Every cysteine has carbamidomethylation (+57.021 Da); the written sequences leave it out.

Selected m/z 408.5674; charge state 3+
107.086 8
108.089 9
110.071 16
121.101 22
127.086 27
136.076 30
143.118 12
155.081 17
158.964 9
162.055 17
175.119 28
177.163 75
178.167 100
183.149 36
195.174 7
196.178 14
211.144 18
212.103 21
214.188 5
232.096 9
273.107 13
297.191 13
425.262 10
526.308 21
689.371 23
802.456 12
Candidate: GPGLPLYTLHR
Probability: 0.99
Modifications: none
Formula: C57H90N16O14
Monoisotopic mass: 1222.6822 Da
Precursor mass error: -1.5 ppm
Share of listed intensity explained: 36%
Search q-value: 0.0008
Protein match: Dipeptidyl peptidase 4 (Dpp4, P14740)
Order not shown by the fragments: G1-P2, L4-P5, L9-H10
Fragment ions:
immonium H	110.071
a2	127.086
immonium Y	136.076
b2	155.081
y1	175.119
b3	212.103
y3	425.262
y4	526.308
y5	689.371
y6	802.456

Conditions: The sample derives from Rattus norvegicus. Experimental condition: method: nanoLC-MS/MS, data-dependent acquisition, label-free. The enzyme used for digestion was trypsin.